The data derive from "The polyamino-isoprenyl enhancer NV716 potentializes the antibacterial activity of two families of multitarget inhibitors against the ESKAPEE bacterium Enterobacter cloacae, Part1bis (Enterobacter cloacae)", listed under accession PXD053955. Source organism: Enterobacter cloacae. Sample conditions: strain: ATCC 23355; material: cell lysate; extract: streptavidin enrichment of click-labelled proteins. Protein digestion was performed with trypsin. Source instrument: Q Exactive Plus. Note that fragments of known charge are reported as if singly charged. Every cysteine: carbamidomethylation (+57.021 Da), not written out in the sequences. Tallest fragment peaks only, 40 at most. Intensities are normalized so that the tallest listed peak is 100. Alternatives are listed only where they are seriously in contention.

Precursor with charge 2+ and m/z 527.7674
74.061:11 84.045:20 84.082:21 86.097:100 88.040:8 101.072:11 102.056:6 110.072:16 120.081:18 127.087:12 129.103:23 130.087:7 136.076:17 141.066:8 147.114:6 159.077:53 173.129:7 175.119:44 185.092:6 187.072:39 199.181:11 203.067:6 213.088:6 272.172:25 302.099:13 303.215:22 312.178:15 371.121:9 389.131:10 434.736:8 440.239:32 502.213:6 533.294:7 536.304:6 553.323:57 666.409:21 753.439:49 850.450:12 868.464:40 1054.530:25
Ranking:
1. DADSLLQHR (secure, 99%)
Chemical formula: C43H71N15O16; Precursor neutral mass: 1053.520 Da; Stretches of unproven order: D1-A2
Annotated peaks: y1 (175.12); y2 (312.18); y3 (440.24); y4 (553.32); y5 (666.41); y6 (753.44); y7 (868.46); y7^2 (434.74); b2 (187.07); b3 (302.10); b4 (389.13); b5 (502.21); y7-H2O (850.45); b4-H2O (371.12); a1 (88.04); a2 (159.08); precursor (1054.53); int. DS (203.07); immonium Q-NH3 (84.05); immonium L/I (86.10); immonium Q (101.07); immonium H (110.07)